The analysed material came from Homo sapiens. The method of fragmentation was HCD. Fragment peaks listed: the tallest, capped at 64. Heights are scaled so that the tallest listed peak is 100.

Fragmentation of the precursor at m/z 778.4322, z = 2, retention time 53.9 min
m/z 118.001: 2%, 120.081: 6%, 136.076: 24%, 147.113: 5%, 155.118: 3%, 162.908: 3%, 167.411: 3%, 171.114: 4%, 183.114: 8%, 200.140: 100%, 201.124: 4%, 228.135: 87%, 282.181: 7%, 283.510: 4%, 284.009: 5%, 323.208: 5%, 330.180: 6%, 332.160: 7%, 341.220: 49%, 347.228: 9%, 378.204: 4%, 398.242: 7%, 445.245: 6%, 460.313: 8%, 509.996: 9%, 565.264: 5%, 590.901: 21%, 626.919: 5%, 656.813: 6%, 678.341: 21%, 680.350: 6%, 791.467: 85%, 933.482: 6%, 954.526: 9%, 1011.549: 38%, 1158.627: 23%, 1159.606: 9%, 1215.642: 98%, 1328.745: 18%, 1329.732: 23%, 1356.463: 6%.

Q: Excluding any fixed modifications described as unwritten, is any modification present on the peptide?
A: None.

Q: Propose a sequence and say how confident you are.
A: NLIGFGYPAYISIK - 99%

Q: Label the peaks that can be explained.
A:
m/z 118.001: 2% ?, 120.081: 6% imm(F), 136.076: 24% imm(Y), 147.113: 5% y_1, 155.118: 3% ?, 162.908: 3% ?, 167.411: 3% ?, 171.114: 4% int(IG), 183.114: 8% int(IS-H2O), 200.140: 100% a_2, 201.124: 4% int(IS), 228.135: 87% b_2, 282.181: 7% ?, 283.510: 4% ?, 284.009: 5% ?, 323.208: 5% b_3-H2O, 330.180: 6% ?, 332.160: 7% int(YPA), 341.220: 49% b_3, 347.228: 9% y_3, 378.204: 4% ?, 398.242: 7% b_4, 445.245: 6% int(PAYI), 460.313: 8% y_4, 509.996: 9% ?, 565.264: 5% ?, 590.901: 21% ?, 626.919: 5% ?, 656.813: 6% ?, 678.341: 21% ?, 680.350: 6% ?, 791.467: 85% y_7, 933.482: 6% b_9, 954.526: 9% y_8, 1011.549: 38% y_9, 1158.627: 23% y_10, 1159.606: 9% ?, 1215.642: 98% y_11, 1328.745: 18% y_12, 1329.732: 23% ?, 1356.463: 6% ?.

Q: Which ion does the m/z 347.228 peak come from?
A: The signal at m/z 347.228 is annotated y_3: the last 3 residues (SIK), charge 1+.

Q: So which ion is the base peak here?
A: The peak at m/z 200.140 belongs to a_2, i.e. the first 2 residues (NL), charge 1+, minus CO.

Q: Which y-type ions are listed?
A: y1, y3, y4, y7, y8, y9, y10, y11 and y12.